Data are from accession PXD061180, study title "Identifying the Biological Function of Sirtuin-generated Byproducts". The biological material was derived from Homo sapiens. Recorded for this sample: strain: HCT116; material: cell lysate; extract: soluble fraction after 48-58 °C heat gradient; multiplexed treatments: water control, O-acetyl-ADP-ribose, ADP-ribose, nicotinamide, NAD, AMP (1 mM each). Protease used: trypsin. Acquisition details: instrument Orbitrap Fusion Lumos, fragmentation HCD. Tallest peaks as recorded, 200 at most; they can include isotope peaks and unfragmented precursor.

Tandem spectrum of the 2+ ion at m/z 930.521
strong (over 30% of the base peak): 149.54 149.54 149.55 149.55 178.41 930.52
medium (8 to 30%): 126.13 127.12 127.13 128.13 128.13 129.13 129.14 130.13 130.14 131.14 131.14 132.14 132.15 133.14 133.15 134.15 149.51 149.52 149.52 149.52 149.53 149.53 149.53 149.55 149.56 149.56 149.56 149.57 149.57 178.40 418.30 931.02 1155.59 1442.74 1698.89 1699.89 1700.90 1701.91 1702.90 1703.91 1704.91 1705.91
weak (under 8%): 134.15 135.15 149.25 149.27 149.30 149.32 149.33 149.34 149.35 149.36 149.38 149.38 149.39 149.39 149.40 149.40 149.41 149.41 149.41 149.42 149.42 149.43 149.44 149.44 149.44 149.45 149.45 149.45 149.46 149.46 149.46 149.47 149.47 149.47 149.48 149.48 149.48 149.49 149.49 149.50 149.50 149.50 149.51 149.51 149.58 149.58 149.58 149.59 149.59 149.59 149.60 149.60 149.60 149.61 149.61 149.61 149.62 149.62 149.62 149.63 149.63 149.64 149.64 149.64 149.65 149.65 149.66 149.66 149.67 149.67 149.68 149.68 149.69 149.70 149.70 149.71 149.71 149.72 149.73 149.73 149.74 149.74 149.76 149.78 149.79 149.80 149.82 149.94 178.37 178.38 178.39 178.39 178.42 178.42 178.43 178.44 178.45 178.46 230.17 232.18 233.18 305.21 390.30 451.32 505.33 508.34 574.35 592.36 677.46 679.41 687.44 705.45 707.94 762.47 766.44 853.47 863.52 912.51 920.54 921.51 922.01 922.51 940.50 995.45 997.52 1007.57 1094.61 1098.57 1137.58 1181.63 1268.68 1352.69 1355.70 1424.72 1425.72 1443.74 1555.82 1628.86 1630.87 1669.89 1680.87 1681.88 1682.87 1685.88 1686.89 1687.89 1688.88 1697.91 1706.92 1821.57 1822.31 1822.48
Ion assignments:
* 930.52 = parent(2+)
* 931.02 = parent(2+)+i
* 129.13 = reporter ion
* 128.13 = reporter ion
* 418.30 = b1
* 1155.59 = y10
* 128.13 = reporter ion
* 132.14 = reporter ion
* 127.13 = reporter ion
* 131.14 = reporter ion
* 132.15 = reporter ion
* 127.12 = reporter ion
* 131.14 = reporter ion
* 133.15 = reporter ion
* 129.14 = reporter ion
* 133.14 = reporter ion
* 130.13 = reporter ion
* 1442.74 = y13
* 134.15 = reporter ion
* 126.13 = reporter ion
* 130.14 = reporter ion
* 135.15 = reporter ion
* 134.15 = reporter ion
* 921.51 = parent-18(2+)
* 922.01 = parent-18(2+)+i
* 997.52 = y8
* 592.36 = b3
* 705.45 = b4
* 390.30 = a1
* 508.34 = y2
* 1268.68 = y11
* 766.44 = y5
* 863.52 = b6
* 305.21 = whole tag
* 1098.57 = y9
* 505.33 = b2
* 679.41 = y4
* 853.47 = y6
* 762.47 = b5
* 1352.69 = b12
* 451.32 = y1
* 1355.70 = y12
* 1007.57 = b8
* 687.44 = b4-18
* 1094.61 = b9
* 1137.58 = y10-18
* 940.50 = y7
* 1425.72 = y13-17
* 920.54 = b7
* 1443.74 = y13+i
* 677.46 = a4
* 1181.63 = b10
* 574.35 = b3-18
* 1424.72 = y13-18
* 922.51 = parent-18(2+)+2i
Putative peptide: (tmtpro)-LSSLGTGSSSGNGK(tmtpro)
Confidence: 0.90
Chemical formula: C65[13C]14H136N18[15N]4O28
Intensity explained: 33%
Bond coverage: 12 of 13
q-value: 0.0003
From protein: E2F-associated phosphoprotein (EAPP, Q56P03)
Residues: 80-93